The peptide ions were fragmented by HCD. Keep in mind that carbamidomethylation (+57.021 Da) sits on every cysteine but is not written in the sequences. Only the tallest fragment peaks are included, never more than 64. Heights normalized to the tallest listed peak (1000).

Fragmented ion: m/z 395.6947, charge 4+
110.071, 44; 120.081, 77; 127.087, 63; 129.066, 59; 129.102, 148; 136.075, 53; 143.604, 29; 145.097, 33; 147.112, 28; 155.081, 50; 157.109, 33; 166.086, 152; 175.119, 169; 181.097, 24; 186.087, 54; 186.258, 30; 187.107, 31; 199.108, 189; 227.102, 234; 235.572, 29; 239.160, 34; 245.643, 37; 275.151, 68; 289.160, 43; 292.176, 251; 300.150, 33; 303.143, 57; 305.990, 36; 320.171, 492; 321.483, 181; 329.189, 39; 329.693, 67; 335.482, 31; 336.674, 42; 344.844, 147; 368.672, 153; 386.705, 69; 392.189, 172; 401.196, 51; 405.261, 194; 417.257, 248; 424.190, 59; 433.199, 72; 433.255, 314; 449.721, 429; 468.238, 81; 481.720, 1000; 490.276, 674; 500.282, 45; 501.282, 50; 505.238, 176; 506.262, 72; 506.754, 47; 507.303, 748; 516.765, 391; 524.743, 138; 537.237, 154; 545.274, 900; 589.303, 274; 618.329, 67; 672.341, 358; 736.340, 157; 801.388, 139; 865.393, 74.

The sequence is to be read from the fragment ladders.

Precursor at m/z 395.6947 and 4+, hence neutral mass 1578.750 Da.

y ions read from the C-terminal end; the starting point is water plus a proton (19.018):
y1 175.119: +156.101 = R
y2 289.160: +114.041 = N
y3 417.257: +128.097 = K
y5 589.303: +172.046 = a gap (could be D + G, in either order)
y6 736.340: +147.037 = M(+15.99)
y7 865.393: +129.053 = E
Last y -> MH+ (whole peptide): 714.36 = an unassigned stretch

b series, N-terminal end first, starting from the mass of a proton (1.007):
b2 320.171: +319.164 = a gap (could be R + Y, in either order)
b3 433.255: +113.084 = L/I
b4 490.276: +57.021 = G
b5 618.329: +128.053 = Q

The complement of y 865.393 lies 97.04 from b 618.329: P

Result: <gap 319.164>LGQPEM[+15.9949]<gap 172.046>KNR, incomplete where a mass is shown. Mass does not tell L from I, so L stands for either.

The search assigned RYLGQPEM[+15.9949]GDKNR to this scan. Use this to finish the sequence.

The gap of 319.164 is RY, calculated 319.164.
The gap of 172.046 is GD, calculated 172.048.
Calculated mass 1578.757 Da; observed 1578.750 Da.

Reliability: firm, 99%
What each peak is: imm. Y 136.075, y1-H2O 157.109, y1 175.119, internal GQ 186.087, internal PE-CO 199.108, internal PE 227.102, b4 2+ 245.643, y2 289.160, a2 292.176, b2-NH3 303.143, b2 320.171, y8 3+ 321.483, y6-CH4SO 2+ 336.674, y6 2+ 368.672, y7-CH4SO 2+ 401.196, a3 405.261, y3 417.257, y7-H2O 2+ 424.190, y7 2+ 433.199, b3 433.255, y8-CH4SO 2+ 449.721, y8 2+ 481.720, b4 490.276, b9 2+ 524.743, y9-NH3 2+ 537.237, y5 589.303, b5 618.329, y6-CH4SO 672.341, y6 736.340, y7-CH4SO 801.388, y7 865.393